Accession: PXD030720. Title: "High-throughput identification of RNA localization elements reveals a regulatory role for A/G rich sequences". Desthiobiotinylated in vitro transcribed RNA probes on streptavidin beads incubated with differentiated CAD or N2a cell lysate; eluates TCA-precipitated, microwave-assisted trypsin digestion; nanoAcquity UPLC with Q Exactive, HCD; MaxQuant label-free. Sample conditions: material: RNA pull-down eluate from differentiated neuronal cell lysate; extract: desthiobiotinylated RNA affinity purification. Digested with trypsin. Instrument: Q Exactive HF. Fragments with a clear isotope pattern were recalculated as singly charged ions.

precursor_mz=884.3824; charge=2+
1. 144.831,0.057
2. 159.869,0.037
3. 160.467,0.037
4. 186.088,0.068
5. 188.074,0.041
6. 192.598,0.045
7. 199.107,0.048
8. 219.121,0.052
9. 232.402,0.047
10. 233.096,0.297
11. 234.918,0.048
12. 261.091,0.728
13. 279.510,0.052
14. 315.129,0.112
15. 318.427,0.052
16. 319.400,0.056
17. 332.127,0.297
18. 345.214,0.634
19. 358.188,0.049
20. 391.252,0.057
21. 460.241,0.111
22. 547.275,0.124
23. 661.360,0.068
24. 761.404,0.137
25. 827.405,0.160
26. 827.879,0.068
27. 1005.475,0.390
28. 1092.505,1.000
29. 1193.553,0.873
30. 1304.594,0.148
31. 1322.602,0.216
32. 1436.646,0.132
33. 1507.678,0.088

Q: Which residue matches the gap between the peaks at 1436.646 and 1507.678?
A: The residue mass of alanine (A) is 71.037, which matches the gap of 71.032.

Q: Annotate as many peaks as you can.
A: y_3 = 345.21 | y_4 = 460.24 | y_5 = 547.28 | y_7 = 761.40 | y_9 = 1005.48 | y_10 = 1092.51 | y_11 = 1193.55 | y_12 = 1322.60 | y_13 = 1436.65 | y_14 = 1507.68 | b_2 = 261.09 | b_3 = 332.13 | y_12-H2O = 1304.59 | a_2 = 233.10 | int. AN = 186.09 | int. PT = 199.11 | int. EAN = 315.13

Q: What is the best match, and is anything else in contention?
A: MEANETSDETISDPTK (confidence 99%)

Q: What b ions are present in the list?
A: b2 and b3.